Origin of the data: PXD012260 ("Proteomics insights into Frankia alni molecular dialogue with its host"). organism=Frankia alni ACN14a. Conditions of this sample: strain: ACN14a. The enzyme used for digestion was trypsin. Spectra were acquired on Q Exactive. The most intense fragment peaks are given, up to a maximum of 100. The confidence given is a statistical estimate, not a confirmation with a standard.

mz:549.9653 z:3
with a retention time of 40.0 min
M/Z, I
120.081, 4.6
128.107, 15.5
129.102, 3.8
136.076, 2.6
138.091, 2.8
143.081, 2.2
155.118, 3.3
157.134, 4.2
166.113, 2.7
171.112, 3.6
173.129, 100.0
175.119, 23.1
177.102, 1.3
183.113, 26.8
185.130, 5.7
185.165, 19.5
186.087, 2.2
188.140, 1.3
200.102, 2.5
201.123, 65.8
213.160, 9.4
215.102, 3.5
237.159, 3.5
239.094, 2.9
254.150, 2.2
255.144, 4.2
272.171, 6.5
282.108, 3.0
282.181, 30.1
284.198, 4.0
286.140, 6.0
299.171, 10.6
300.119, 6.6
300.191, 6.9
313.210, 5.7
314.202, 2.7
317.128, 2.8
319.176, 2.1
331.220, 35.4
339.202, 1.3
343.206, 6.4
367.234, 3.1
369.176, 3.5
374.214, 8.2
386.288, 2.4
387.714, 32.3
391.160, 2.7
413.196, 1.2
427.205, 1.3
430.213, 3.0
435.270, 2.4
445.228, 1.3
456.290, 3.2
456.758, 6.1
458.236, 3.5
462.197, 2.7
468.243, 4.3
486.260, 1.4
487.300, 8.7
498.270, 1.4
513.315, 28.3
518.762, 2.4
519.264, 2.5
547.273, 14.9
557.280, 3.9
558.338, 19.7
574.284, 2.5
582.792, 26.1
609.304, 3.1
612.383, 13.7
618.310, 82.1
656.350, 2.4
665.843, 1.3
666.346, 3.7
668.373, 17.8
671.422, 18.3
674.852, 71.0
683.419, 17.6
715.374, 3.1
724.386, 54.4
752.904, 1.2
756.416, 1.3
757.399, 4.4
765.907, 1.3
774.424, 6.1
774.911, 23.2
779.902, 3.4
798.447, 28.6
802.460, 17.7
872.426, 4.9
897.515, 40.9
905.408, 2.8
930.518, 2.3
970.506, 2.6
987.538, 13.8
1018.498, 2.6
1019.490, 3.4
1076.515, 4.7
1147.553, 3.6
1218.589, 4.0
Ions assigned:
imm(F) 120.081
internal AA 143.081
internal IA-CO 157.134
y2^2 166.113
a2 173.129
y1 175.119
b2-H2O 183.113
internal IA 185.130
internal VI-CO 185.165
internal AAG 200.102
b2 201.123
internal VI 213.160
b3-H2O 282.181
internal VIA 284.198
b3 300.191
y2-H2O 313.210
y2 331.220
y6^2 387.714
internal AGFD 391.160
y7^2 445.228
y8^2 518.762
y8^2 isotope 519.264
y9^2 547.273
y4-NH3 557.280
y10-NH3^2 574.284
y10^2 582.792
y11-H2O^2 609.304
y11^2 618.310
y5-NH3 656.350
y12-H2O^2 665.843
y12^2 674.852
y13^2 724.386
y6-H2O 756.416
y6-NH3 757.399
y14-H2O^2 765.907
y6 774.424
y14^2 774.911
y7-NH3 872.426
y8-H2O 1018.498
y8-NH3 1019.490
y9-NH3 1076.515
y10-NH3 1147.553
y11-NH3 1218.589
Proposed peptides:
1. VTVIAAGFDTVQDRR	confident, 99%
Mods: none; Molecular formula: C71H118N22O23; Theoretical neutral mass: 1646.8740 Da; Error: +0.0 ppm; Share of listed intensity explained: 64%; Cleavages seen: 11 of 14; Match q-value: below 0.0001; Organism: Frankia alni; Measured neutral mass: 1646.874 Da
Probable second peptide in the scan: TVVDAVGLAPR/2 at m/z 549.32, with y2 272.171, y3 343.206, y4 456.290, y5 513.315, y6 612.383, y7 683.419, y8 798.447, y9 897.515